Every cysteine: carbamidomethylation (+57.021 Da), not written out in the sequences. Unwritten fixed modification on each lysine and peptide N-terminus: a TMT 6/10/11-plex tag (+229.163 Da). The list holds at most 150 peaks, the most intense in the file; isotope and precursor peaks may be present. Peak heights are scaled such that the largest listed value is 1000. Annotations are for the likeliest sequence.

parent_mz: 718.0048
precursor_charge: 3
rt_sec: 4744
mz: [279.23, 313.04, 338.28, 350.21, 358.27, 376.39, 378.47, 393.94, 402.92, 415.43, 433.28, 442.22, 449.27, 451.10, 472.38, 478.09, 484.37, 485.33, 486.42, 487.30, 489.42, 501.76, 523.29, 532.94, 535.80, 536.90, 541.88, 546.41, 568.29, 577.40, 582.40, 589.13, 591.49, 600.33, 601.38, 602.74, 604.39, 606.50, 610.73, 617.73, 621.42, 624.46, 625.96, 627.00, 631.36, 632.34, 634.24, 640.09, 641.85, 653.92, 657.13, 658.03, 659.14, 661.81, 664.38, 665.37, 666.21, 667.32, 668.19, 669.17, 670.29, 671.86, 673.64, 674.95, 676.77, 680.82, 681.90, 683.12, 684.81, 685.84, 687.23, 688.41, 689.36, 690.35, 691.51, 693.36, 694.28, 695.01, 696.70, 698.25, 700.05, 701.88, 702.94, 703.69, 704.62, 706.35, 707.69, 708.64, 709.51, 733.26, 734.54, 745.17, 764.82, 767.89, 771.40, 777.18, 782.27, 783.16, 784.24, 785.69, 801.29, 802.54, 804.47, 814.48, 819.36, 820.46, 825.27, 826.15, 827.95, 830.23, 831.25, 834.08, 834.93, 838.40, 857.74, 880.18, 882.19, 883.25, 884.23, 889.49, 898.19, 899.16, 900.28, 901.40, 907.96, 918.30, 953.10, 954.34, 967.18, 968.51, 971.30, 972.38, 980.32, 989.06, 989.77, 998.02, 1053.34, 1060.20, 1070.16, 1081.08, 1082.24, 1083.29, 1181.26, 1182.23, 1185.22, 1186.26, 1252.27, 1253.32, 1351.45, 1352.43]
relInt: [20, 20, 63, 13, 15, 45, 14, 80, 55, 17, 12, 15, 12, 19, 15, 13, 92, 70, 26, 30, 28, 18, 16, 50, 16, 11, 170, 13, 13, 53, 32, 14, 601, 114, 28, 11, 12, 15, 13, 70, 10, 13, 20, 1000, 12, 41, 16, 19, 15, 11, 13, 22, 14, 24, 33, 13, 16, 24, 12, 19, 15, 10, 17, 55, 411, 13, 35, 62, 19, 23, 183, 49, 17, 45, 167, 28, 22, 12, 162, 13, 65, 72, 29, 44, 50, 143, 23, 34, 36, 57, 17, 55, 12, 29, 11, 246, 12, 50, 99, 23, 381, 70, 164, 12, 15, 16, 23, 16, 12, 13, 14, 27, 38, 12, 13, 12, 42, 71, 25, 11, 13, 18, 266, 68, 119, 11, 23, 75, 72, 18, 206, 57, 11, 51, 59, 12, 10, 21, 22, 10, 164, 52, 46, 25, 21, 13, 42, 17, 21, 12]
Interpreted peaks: 600.33 = y4; 687.23 = y5; 801.29 = y6; 900.28 = y7; 971.30 = y8; 674.95 = y11 2+; 632.34 = b4; 804.47 = b6; 484.37 = b7 2+; 1082.24 = b8; 541.88 = b8 2+; 591.49 = b9 2+; 627.00 = b10 2+; 1351.45 = b11; 676.77 = b11 2+; 777.18 = b13 2+; 907.96 = b15 2+; 784.24 = y6-NH3; 601.38 = y4 isotope; 688.41 = y5 isotope; 901.40 = y7 isotope; 972.38 = y8 isotope; 1083.29 = b8 isotope; 1352.43 = b11 isotope
Possible sequences: {"GQGCTAYDVAVNSDFYR": "99%"}
PTMs: only the fixed ones
Formula: C90[13C]4H139N24[15N]O31S
Calculated mass: 2150.9894 Da
Bond coverage: 10 of 16
Species: Homo sapiens
Observed mass: 2150.993 Da
Order not fixed by the main ion series: G1-C4, T5-A6, D14-F15, Y16-R17

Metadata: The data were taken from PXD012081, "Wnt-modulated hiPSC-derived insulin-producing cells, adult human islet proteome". The sample derives from Homo sapiens. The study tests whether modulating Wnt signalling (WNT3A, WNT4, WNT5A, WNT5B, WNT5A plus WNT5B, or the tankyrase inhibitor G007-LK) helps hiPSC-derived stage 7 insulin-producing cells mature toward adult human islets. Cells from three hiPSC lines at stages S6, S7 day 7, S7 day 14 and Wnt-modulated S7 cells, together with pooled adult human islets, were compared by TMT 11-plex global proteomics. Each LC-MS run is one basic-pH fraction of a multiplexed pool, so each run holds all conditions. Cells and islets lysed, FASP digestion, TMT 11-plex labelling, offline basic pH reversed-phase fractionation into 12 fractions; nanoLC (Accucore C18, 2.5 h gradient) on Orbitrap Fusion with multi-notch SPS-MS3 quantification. Experimental condition: run type: fraction series; material: hiPSC-derived pancreatic endocrine cells and adult pancreatic islets (mixed in TMT pool); extract: basic pH reversed-phase peptide fraction. Digestion: trypsin. The peptide ions were fragmented by CID; the mass spectrometer was Orbitrap Fusion. Low-resolution MS/MS; allow 0.5 m/z on fragment masses.